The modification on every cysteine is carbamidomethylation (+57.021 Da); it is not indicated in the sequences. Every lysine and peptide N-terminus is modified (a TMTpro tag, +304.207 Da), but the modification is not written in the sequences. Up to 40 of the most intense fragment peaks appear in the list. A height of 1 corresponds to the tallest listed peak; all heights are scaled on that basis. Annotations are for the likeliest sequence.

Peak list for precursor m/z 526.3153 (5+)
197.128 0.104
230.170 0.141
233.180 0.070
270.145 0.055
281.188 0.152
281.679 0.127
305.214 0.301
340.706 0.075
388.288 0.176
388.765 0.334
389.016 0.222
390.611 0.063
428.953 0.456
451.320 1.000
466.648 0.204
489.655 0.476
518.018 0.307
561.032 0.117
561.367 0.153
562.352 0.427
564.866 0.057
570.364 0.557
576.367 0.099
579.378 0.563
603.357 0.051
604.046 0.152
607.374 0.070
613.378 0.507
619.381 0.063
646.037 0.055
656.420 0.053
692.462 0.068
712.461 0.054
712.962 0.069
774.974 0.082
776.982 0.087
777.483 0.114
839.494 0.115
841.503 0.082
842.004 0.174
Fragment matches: 451.320 y1, 579.378 y2, 692.462 y3, 390.611 b2³⁺, 428.953 b3³⁺, 466.648 b4³⁺, 646.037 b8³⁺, 561.367 y2-H2O, 562.352 y2-NH3, 281.679 y2-NH3²⁺, 305.214 intact tag
Assignment: KKDLS(ph)LEEIQK
Estimated confidence: near certain
Modifications: phosphorylation on S5
Elemental formula: C90[13C]28H204N19[15N]8O35P
Theoretical neutral mass: 2626.5453 Da
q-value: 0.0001
Order not shown by the fragments: K1-K2, S5-E8

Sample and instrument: Organism(s): Homo sapiens. Sample details: material: cortical organoids. The enzyme used for digestion was trypsin. Which instrument and fragmentation? Orbitrap Fusion Lumos and HCD.